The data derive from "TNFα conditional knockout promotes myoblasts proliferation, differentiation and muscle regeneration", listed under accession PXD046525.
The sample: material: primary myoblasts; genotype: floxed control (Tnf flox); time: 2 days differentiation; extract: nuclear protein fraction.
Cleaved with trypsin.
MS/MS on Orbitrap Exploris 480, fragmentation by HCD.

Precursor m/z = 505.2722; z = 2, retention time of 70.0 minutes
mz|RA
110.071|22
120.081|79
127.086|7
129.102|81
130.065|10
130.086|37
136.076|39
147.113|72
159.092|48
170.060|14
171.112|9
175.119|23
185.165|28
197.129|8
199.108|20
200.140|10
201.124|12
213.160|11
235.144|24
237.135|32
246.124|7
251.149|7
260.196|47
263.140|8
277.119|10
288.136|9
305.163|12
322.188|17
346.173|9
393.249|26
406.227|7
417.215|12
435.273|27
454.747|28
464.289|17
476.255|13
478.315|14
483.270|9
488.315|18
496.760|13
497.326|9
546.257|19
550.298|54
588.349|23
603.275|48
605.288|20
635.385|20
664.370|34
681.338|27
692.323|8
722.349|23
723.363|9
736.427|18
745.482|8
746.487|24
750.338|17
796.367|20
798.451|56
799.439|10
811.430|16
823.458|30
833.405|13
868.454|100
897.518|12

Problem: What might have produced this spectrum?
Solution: WSTFLDLK
Certainty: near certain

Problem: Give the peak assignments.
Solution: 120.08 imm(F), 129.10 y1-H2O, 130.09 y1-NH3, 147.11 y1, 159.09 imm(W), 246.12 a2, 260.20 y2, 488.32 y4, 496.76 precursor-NH3²⁺, 635.39 y5, 722.35 a6, 736.43 y6, 750.34 b6, 823.46 y7

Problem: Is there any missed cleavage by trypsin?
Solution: Zero missed sites.

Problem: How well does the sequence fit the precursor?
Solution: Referenced to the computed m/z of 505.2713, the error is +1.8 ppm.